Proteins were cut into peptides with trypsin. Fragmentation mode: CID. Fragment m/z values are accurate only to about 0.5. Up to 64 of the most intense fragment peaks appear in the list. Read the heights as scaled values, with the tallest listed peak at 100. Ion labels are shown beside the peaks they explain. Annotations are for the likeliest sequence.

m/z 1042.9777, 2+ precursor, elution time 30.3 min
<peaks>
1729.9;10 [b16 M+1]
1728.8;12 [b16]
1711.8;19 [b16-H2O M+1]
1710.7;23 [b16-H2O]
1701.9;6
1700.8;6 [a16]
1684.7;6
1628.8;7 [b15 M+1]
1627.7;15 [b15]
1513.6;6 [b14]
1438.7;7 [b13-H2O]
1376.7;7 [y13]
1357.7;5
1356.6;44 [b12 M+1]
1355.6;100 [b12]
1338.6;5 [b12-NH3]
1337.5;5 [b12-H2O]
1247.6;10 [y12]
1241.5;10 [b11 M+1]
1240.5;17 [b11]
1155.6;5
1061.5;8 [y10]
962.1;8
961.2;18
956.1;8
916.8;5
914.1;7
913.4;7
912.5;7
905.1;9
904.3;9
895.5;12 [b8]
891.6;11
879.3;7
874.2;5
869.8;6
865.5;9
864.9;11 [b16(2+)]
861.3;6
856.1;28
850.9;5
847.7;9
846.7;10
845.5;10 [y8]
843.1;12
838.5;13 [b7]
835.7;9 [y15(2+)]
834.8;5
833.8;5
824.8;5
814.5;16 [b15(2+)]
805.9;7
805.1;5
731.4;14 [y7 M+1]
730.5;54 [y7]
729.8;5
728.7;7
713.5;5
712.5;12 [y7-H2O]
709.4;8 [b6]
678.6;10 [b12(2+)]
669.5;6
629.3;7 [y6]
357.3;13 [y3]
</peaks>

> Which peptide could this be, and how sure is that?
AEQSHREGESEDTGNTPIK
ID confidence: very strong
Other possibilities: nothing close

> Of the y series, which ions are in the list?
y3, y6, y7, y8, y10, y12, y13 and y15.

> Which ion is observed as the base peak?
m/z 1355.6 corresponds to b12, i.e. the first 12 residues (AEQSHREGESED), charge 1+.

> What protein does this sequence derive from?
Uncharacterized protein (B9G79_04680, A0A1Z3N670, Bdellovibrio bacteriovorus), residues 41 to 59.